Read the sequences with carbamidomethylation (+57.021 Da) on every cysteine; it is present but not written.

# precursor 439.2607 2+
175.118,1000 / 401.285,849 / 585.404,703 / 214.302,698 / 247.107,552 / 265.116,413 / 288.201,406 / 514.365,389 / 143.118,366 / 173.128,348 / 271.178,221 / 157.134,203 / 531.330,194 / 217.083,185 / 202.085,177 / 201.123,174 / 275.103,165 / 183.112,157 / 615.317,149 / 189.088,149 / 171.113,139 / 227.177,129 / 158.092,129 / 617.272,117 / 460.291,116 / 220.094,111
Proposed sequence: EYALLLR, 99%
Elemental formula: C41H68N10O11
Theoretical neutral mass: 876.5069 Da
Precursor mass error: -0.1 ppm
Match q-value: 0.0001
Protein: Uncharacterized protein Rv2627c (Rv2627c, P9WL67)
Position in protein: 164-170
Taxon: Mycobacterium tuberculosis
Observed mass: 876.507 Da
Marked peaks: 175.118 -> y1+; 401.285 -> y3+; 585.404 -> y5+; 265.116 -> a2+; 288.201 -> y2+; 514.365 -> y4+; 271.178 -> y2-NH3+; 275.103 -> b2-H2O+; 158.092 -> y1-NH3+

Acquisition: The biological source of the sample is Mycobacterium tuberculosis. Experimental condition: material: cells; medium: Middlebrook 7H9 with OADC; extract: whole-cell lysate, in-gel trypsin digest. The proteins underwent trypsin digestion. The measurements were made on Q Exactive.